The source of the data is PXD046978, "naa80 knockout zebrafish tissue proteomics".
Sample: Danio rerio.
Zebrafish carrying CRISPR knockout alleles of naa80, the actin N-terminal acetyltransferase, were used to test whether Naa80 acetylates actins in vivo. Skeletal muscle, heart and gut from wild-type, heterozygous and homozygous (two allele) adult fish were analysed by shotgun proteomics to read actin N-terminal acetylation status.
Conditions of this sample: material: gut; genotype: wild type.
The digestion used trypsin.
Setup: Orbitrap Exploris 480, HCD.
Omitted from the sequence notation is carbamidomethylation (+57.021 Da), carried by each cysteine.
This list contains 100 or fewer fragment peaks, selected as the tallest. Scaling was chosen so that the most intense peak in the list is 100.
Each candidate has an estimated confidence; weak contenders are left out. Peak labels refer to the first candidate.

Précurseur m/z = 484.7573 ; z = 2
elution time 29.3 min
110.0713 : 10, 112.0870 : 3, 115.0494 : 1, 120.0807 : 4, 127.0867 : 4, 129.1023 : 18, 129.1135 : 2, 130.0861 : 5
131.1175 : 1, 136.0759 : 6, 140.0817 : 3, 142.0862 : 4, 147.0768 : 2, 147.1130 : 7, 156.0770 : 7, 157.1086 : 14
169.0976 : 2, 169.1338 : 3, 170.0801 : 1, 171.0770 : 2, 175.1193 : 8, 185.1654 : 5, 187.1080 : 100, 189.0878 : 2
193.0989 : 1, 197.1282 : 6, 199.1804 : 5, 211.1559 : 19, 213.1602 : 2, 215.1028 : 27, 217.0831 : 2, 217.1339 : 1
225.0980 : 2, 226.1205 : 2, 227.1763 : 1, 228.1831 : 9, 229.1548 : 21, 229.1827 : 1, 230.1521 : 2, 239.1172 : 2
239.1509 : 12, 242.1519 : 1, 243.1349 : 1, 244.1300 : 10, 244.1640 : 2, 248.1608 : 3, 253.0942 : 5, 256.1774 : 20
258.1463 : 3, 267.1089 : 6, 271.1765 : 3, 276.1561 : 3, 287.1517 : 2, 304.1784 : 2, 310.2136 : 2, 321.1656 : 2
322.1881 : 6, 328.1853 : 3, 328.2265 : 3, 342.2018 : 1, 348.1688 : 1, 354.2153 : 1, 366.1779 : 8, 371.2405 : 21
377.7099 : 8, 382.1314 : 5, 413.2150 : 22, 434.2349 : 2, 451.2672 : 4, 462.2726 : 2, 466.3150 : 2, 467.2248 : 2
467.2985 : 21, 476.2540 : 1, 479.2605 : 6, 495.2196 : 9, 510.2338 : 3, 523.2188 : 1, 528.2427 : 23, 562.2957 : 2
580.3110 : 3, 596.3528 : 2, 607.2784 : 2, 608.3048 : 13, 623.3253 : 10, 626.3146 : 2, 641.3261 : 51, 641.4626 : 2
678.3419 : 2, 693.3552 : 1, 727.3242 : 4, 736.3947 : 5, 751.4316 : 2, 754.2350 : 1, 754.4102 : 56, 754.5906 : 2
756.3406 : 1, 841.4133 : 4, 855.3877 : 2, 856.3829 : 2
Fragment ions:
* 147.1130 = y1 +K
* 276.1561 = y2 +E
* 413.2150 = y3 +H
* 528.2427 = y4 +D
* 641.3261 = y5 +L
* 321.1656 = y5(2+)
* 754.4102 = y6 +I
* 377.7099 = y6(2+)
* 215.1028 = b2 +DV
* 328.1853 = b3 +I
* 693.3552 = b6 +LDH
* 129.1023 = y1-H2O
* 130.0861 = y1-NH3
* 258.1463 = y2-H2O
* 510.2338 = y4-H2O
* 736.3947 = y6-H2O
* 187.1080 = a2
* 185.1654 = internal VI-CO
* 199.1804 = internal IL-CO
* 213.1602 = internal VI
* 225.0980 = internal DH-CO
* 227.1763 = internal IL
* 253.0942 = internal DH
* 267.1089 = internal HE
* 342.2018 = internal ILD
* 366.1779 = internal LDH
* 479.2605 = internal ILDH
* 495.2196 = internal LDHE
* 110.0713 = immonium H
Peptide call: DVILDHEK (0.99)
Modified residues: none
Molecular formula: C42H69N11O15
Monoisotopic mass: 967.4975 Da
Precursor mass error: +2.7 ppm
Explained intensity: 55%
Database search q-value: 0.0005
Protein's organism: Danio rerio
Observed mass: 967.500 Da
Specificity: one end was not made by the enzyme
Residues the ladder does not order: D1-V2